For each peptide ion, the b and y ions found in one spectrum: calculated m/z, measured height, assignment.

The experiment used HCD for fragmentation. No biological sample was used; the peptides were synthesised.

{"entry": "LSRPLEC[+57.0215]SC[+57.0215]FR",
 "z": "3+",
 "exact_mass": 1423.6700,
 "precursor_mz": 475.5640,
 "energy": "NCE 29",
 "mass": [175.119, 201.123, 322.187, 348.706, 357.224, 365.144, 482.218, 567.361, 569.250, 612.784, 656.300, 696.404, 729.281, 858.323, 1068.460],
 "h": [221, 64, 108, 45, 98, 52, 156, 163, 449, 141, 999, 274, 342, 63, 48],
 "annotation": ["y1+", "b2+", "y2+", "b6++", "b3+", "y5++", "y3+", "b5+", "y4+", "y9++", "y10++", "b6+", "y5+", "y6+", "y8+"]}

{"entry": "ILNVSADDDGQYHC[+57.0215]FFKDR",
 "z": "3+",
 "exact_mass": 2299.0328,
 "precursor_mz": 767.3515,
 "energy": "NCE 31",
 "mass": [175.119, 227.175, 290.146, 341.218, 418.241, 440.287, 505.237, 565.309, 586.769, 650.798, 679.309, 712.378, 713.383, 736.822, 794.336, 794.838, 851.849, 872.408, 887.368, 930.884, 980.418, 1009.467, 1037.440, 1172.531, 1357.611, 1472.638, 1587.665, 1860.761],
 "h": [583, 704, 150, 680, 142, 33, 45, 167, 89, 47, 485, 163, 94, 286, 294, 307, 254, 336, 367, 999, 309, 299, 309, 202, 94, 34, 48, 35],
 "annotation": ["y1+", "b2+", "y2+", "b3+", "y3+", "b4+", "y7++", "y4+", "y8++", "y9++", "y10++", "y5+", "b7+", "y11++", "y12++", "b14++", "y13++", "y6+", "y14++", "y15++", "y16++", "y7+", "y17++", "y8+", "y10+", "y11+", "y12+", "y15+"]}

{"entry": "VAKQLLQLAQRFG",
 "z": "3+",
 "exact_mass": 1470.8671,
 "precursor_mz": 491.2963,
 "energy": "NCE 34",
 "mass": [171.113, 223.108, 254.137, 270.679, 289.656, 299.208, 327.221, 346.198, 379.209, 391.250, 427.266, 447.792, 507.267, 540.350, 578.305, 651.388, 653.434, 686.907, 691.389, 781.493, 819.447, 932.531, 1045.615, 1173.674],
 "h": [100, 44, 8, 22, 28, 31, 34, 9, 112, 41, 130, 6, 438, 293, 999, 114, 161, 29, 817, 93, 348, 78, 70, 54],
 "annotation": ["b2+", "y2+", "y4++", "b5++", "y5++", "b3+", "b6++", "y6++", "y3+", "b7++", "b4+", "b8++", "y4+", "b5+", "y5+", "y11++", "b6+", "y12++", "y6+", "b7+", "y7+", "y8+", "y9+", "y10+"]}

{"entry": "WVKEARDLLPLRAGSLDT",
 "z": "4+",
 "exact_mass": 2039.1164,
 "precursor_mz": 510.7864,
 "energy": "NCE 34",
 "mass": [120.066, 235.092, 286.155, 414.250, 443.233, 493.293, 499.775, 516.972, 535.979, 543.293, 556.317, 564.990, 578.340, 602.684, 641.027, 739.436, 803.465, 846.981, 998.542, 1111.626],
 "h": [999, 177, 154, 32, 98, 33, 136, 15, 21, 45, 127, 318, 81, 118, 150, 23, 27, 176, 33, 41],
 "annotation": ["y1+", "y2+", "b2+", "b3+", "b7++", "b12+++", "b8++", "b13+++", "b14+++", "b4+", "b9++", "b15+++", "y11++", "b16+++", "b17+++", "b12++", "b14++", "b15++", "b8+", "b9+"]}

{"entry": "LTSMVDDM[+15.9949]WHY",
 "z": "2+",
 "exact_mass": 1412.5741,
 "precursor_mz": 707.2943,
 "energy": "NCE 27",
 "mass": [182.081, 215.139, 302.171, 319.140, 433.212, 491.192, 505.219, 532.280, 556.712, 600.228, 616.757, 647.307, 650.752, 652.255, 767.282, 882.309, 981.377, 1112.418, 1199.450, 1300.497],
 "h": [44, 540, 156, 286, 75, 100, 126, 42, 82, 67, 7, 13, 53, 143, 234, 999, 871, 272, 884, 161],
 "annotation": ["y1+", "b2+", "b3+", "y2+", "b4+", "y7++", "y3+", "b5+", "y8++", "y9++", "b10++", "b6+", "y10++", "y4+", "y5+", "y6+", "y7+", "y8+", "y9+", "y10+"]}

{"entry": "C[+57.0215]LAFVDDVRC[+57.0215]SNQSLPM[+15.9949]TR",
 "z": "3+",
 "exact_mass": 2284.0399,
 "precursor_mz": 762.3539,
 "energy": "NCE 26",
 "mass": [175.119, 274.122, 345.159, 492.228, 520.255, 591.296, 633.339, 683.322, 720.371, 732.856, 790.369, 847.883, 897.417, 970.951, 1006.470, 1063.012],
 "h": [30, 285, 365, 88, 109, 59, 32, 64, 79, 154, 64, 324, 397, 586, 999, 32],
 "annotation": ["y1+", "b2+", "b3+", "b4+", "y4+", "b5+", "y5+", "y11++", "y6+", "y12++", "y13++", "y14++", "y15++", "y16++", "y17++", "y18++"]}

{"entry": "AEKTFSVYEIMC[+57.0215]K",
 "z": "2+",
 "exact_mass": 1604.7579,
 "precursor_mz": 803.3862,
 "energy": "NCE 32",
 "mass": [147.113, 307.143, 430.230, 438.184, 551.268, 680.311, 703.346, 843.374, 942.442, 1029.474, 1176.543, 1277.590],
 "h": [564, 999, 307, 716, 447, 326, 375, 728, 233, 643, 700, 754],
 "annotation": ["y1+", "y2+", "b4+", "y3+", "y4+", "y5+", "y11++", "y6+", "y7+", "y8+", "y9+", "y10+"]}